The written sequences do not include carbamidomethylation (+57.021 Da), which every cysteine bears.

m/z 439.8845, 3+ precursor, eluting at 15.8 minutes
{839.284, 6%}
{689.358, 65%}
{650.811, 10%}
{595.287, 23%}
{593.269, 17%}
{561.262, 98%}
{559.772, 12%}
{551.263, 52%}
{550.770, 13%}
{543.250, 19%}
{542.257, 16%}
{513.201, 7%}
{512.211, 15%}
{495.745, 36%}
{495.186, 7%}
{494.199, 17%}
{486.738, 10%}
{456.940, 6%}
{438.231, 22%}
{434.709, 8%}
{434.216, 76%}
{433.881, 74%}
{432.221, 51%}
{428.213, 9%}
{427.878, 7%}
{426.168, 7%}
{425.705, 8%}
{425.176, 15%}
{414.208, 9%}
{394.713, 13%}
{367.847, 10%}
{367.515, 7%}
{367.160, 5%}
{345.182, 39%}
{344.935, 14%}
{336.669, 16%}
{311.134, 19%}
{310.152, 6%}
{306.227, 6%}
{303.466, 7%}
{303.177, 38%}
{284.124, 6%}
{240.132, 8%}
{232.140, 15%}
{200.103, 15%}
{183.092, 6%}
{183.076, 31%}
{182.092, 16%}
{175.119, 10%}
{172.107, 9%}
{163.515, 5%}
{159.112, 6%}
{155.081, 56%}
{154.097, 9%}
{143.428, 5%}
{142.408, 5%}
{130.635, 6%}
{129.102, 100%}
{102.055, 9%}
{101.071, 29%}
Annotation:
561.262 → y5
434.216 → precursor-18^3+ iso1
433.881 → precursor-18^3+
689.358 → y6
551.263 → y10-17^2+
432.221 → y4
345.182 → y6^2+
303.177 → y3
495.745 → y9^2+
183.076 → b2-17
101.071 → a1
595.287 → y11^2+
438.231 → y8^2+
543.250 → y5-18
311.134 → b3-17
336.669 → y6-17^2+
182.092 → b2-18
232.140 → y2
200.103 → b2
425.176 → b4-18
512.211 → b5-18
394.713 → y7^2+
550.770 → y10-18^2+
559.772 → y10^2+
486.738 → y9-18^2+
175.119 → y1
172.107 → a2
102.055 → immonium E
414.208 → y4-18
434.709 → b8-18^2+
310.152 → b3-18
Possible sequences:
- QAQDSVKEEAGR - 99%
Elemental formula: C52H88N18O22; Theoretical neutral mass: 1316.6321 Da; Mass error: -0.3 ppm; Bond coverage: 11 of 11; Protein: Small ribosomal subunit protein uS2 (rpsB, A0ABM5LWD6); Position in protein: 75-86; Neutral mass: 1316.632 Da; Order not fixed by the main ion series: none

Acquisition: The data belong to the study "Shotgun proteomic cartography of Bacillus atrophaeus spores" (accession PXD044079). Sampled organism(s): Bacillus atrophaeus ATCC 9372. Experimental condition: strain: ATCC 9372; material: spores; extract: SDS-PAGE single band, trypsin digest. Digest: trypsin. Acquired on Q Exactive HF.